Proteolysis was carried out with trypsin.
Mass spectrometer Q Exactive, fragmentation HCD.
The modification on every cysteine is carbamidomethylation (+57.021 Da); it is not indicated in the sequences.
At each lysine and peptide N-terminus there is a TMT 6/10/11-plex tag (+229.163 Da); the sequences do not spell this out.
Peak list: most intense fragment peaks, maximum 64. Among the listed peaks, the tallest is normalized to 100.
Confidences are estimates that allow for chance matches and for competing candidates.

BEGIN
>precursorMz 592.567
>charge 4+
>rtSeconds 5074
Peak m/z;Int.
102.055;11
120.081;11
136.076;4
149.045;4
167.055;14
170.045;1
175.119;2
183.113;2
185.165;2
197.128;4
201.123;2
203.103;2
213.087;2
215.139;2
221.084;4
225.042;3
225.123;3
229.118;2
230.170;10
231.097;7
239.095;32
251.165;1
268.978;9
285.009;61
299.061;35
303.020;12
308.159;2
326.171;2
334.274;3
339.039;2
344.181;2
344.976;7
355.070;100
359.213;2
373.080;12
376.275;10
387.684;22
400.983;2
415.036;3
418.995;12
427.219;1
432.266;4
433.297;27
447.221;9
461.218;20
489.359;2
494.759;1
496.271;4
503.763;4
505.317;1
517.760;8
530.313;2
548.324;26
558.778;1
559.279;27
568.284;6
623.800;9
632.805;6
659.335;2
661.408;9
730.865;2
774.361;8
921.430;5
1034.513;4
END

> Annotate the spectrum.
102.06 Imm-E, 120.08 Imm-F, 136.08 Imm-Y, 230.17 cleaved tag, 326.17 internal-LTE-H2O, 344.18 internal-LTE, 359.21 b1, 376.28 y1, 387.68 b4 2+, 433.30 y2, 461.22 b5 2+, 496.27 b2, 517.76 b6 2+, 530.31 y3-H2O, 548.32 y3, 559.28 b7-H2O 2+, 568.28 b7 2+, 623.80 b8-H2O 2+, 632.81 b8 2+, 659.34 b3, 661.41 y4, 730.87 b10-H2O 2+, 774.36 b4, 921.43 b5, 1034.51 b6

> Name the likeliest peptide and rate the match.
EHYDFLTELTEVLN(deam)GK - 0.99

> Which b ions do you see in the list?
b1, b2, b3, b4, b5, b6, b7 and b8.

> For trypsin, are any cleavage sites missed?
None were missed.

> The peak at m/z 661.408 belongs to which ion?
The peak at m/z 661.408 belongs to y4, i.e. the last 4 residues (LNGK), charge 1+.

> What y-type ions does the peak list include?
y1, y2, y3 and y4.